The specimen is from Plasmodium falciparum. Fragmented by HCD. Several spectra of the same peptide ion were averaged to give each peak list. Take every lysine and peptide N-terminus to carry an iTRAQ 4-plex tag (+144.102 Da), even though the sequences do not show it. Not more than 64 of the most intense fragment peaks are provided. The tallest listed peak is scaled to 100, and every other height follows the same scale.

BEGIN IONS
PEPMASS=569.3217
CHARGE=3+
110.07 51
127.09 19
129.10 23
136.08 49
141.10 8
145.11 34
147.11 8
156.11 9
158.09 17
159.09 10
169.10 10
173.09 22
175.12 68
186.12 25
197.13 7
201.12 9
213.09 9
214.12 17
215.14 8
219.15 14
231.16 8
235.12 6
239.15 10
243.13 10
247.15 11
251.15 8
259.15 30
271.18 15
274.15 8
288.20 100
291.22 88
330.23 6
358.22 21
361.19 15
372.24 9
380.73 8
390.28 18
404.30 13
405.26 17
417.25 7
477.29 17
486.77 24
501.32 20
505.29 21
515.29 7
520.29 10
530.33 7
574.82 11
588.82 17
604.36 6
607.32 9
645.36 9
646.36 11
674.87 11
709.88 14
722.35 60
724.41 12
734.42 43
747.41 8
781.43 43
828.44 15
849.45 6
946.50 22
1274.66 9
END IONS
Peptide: NVFVRPDGFLEIR
Confidence in the match: secure, 99%
Other contenders: nothing close
Modifications: only the fixed ones
Formula: C76[13C]3H124N21[15N]O20
Share of listed intensity explained: 47%
Bonds covered: 12 of 12
Annotation:
mz,ion
145.11,whole tag
158.09,y1-NH3
175.12,y1
213.09,int(PD)
215.14,int(LE-CO)
219.15,int(VF-CO)
231.16,a1
243.13,int(LE)
247.15,int(VF)
259.15,b1
271.18,y2-NH3
288.20,y2
330.23,a2
358.22,b2
380.73,b5²⁺
417.25,y3
477.29,a3
486.77,b7²⁺
505.29,b3
515.29,b8²⁺
530.33,y4
588.82,b9²⁺
604.36,b4
645.36,b10²⁺
674.87,y11²⁺
709.88,b11²⁺
724.41,y12²⁺
734.42,y6
849.45,y7
946.50,y8